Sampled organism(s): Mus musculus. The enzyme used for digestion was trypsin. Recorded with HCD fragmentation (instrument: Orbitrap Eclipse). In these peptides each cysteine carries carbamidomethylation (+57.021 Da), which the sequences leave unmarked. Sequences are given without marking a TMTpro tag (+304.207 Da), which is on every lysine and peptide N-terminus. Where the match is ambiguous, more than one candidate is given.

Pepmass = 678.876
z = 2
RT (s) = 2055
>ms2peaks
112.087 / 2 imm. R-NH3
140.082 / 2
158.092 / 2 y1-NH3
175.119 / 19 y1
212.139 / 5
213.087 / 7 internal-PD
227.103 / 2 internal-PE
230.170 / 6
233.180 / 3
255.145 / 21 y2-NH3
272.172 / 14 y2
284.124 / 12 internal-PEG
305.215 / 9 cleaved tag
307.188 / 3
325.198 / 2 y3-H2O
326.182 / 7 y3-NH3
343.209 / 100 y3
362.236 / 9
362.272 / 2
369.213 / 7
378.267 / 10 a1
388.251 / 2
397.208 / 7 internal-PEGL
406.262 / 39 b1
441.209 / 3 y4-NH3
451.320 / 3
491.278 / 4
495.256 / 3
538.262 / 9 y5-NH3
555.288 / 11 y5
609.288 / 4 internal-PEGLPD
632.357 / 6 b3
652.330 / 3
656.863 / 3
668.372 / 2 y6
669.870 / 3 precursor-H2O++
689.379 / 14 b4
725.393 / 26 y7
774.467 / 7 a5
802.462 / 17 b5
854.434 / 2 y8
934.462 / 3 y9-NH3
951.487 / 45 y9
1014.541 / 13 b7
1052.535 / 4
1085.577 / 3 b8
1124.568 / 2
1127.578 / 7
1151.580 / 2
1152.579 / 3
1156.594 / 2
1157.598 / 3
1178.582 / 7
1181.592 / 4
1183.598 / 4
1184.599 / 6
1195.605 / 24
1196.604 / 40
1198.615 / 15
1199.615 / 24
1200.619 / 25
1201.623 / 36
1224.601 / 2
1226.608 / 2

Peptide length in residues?
Residues: 10.

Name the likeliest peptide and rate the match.
TPEGLPDAPR
Certainty: secure, 99%

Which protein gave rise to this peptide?
Sortilin-related receptor (Sorl1, O88307), residues 1646 to 1655.

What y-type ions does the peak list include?
y1, y2, y3, y5, y6, y7, y8 and y9.